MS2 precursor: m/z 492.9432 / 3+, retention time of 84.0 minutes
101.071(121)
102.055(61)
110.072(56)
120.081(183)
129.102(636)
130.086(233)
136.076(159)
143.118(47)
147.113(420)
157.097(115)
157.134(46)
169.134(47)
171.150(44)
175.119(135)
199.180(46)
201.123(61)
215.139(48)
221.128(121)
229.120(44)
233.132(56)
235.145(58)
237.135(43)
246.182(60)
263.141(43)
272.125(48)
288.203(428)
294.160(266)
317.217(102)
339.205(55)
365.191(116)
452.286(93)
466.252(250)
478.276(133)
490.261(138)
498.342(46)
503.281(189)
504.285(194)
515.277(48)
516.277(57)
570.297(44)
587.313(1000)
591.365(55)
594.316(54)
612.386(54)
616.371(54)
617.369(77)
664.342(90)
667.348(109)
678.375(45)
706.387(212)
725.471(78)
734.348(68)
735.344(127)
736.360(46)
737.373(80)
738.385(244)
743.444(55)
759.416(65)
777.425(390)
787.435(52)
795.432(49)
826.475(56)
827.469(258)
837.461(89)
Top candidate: VHQLIDALPSDLR, probability 0.99
PTMs: none | Elemental formula: C65H109N19O20 | Theoretical neutral mass: 1475.8096 Da | Matched intensity: 37% | Bonds covered: 10 of 12 | Precursor neutral mass: 1475.808 Da | Residues the ladder does not order: V1-H2, S10-D11
Fragment annotation:
175.12	y1
288.20	y2
490.26	y4
587.31	y5
294.16	y5++
237.14	b2
365.19	b3
478.28	b4
591.37	b5
706.39	b6
777.43	b7
759.42	b7-H2O
101.07	imm(Q)
110.07	imm(H)

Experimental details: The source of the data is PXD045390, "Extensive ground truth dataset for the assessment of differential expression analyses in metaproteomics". Proteolytic enzyme: trypsin. Acquired on Orbitrap Exploris 480 with HCD.